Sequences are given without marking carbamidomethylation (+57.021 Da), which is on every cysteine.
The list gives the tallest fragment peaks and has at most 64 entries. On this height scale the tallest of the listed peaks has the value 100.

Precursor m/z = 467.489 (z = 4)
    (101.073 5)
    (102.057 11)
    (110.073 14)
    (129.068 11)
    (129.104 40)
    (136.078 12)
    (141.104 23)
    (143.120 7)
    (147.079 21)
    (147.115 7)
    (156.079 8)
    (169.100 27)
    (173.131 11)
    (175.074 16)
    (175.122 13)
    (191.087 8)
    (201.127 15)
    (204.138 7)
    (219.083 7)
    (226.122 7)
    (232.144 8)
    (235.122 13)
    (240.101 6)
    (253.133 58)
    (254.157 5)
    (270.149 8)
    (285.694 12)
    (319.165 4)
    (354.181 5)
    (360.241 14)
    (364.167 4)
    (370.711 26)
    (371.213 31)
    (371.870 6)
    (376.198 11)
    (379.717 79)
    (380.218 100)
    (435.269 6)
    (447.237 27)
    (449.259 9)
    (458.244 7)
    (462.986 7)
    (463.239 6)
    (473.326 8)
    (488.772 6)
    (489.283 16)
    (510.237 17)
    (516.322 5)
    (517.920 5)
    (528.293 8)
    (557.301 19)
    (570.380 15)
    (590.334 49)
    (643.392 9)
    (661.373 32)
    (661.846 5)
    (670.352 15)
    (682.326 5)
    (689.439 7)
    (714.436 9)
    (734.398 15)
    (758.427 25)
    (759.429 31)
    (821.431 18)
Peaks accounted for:
y1 +R	175.12
y2 +G	232.14
y3 +K	360.24
y4 +L	473.33
y5 +P	570.38
y5^2+	285.69
y8^2+ +YNE	488.77
y9^2+ +H	557.30
y9^3+	371.87
y11^2+ +PE	670.35
y11^3+	447.24
b5-H2O	510.24
a1	101.07
precursor-H2O^4+	462.99
imm E	102.06
imm H	110.07
imm Y	136.08
precursor-H2O^4+ 13C	463.24
Candidates, best first:
1. QGINDPEHYNEPLKGR (confident, 99%)
Theoretical neutral mass: 1865.9020 Da; Share of listed intensity explained: 21%; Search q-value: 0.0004; Measured neutral mass: 1865.927 Da; Residues whose order the peaks leave open: Q1-D5, P6-E7, Y9-E11

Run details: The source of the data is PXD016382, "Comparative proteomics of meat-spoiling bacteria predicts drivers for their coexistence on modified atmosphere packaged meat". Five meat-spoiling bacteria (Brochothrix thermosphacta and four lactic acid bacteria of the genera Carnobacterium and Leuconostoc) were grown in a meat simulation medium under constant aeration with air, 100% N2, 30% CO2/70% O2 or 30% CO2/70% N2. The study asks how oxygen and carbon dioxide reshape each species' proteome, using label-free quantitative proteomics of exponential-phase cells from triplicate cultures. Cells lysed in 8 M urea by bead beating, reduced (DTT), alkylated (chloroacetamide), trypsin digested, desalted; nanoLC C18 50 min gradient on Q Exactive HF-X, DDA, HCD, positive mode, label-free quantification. Sample details: material: bacterial cells; medium: meat simulation medium; time: exponential growth phase. The protein sample was treated with trypsin for digestion. The instrument was Q Exactive HF-X, and the fragmentation method was HCD.